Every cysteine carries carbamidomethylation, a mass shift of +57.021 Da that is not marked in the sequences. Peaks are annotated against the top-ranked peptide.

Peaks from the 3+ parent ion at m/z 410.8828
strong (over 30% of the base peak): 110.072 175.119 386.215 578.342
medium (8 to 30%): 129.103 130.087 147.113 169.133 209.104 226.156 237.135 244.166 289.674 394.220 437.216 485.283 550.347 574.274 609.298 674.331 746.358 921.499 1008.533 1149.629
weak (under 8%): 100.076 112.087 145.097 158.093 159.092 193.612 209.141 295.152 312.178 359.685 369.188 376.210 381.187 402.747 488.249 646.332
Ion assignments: 110.072 [H immonium], 112.087 [R-17 immonium], 145.097 [a2], 158.093 [y1-17], 175.119 [y1], 193.612 [y3^2], 209.104 [int. HA], 209.141 [int. HV-28], 237.135 [int. HV], 369.188 [y3-17], 381.187 [b4], 386.215 [y3], 437.216 [int. HAVE], 485.283 [y4], 609.298 [b6], 746.358 [b7], 921.499 [y8]
Peptide call: ATHAVEHVPNR
Confidence: near certain, 99%
Modified residues: none | Calculated monoisotopic mass: 1229.6265 Da | Error: +0.0 ppm | Share of listed intensity explained: 59% | Cleavages seen: 6 of 10 | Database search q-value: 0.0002 | Protein match: DUF6895 domain-containing protein (SRIMR7_36805, A0ABY3ZC97) | Location: 130-140 | Organism: Streptomyces rimosus | Observed mass: 1229.627 Da | Residues whose order the peaks leave open: A1-H3, V5-E6, P9-N10

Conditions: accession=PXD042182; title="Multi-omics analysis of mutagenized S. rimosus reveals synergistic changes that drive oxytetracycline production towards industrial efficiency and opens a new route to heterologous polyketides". Source organism: Streptomyces rimosus subsp. rimosus. Multi-omics comparison of wild-type Streptomyces rimosus with a classical-mutagenesis oxytetracycline hyperproducer, and a derivative in which the oxytetracycline cluster was deleted, grown in mannitol minimal medium. Label-free proteomes were taken during the oxytetracycline production phase (24 h) in biological triplicates. The runs here are MaxQuant peak-list partitions that each contain spectra from all samples. Experimental condition: material: cells. For digestion, trypsin was used. Note that the instrument was Q Exactive HF. Fragment peaks have been charge-reduced to 1+ wherever their charge could be determined.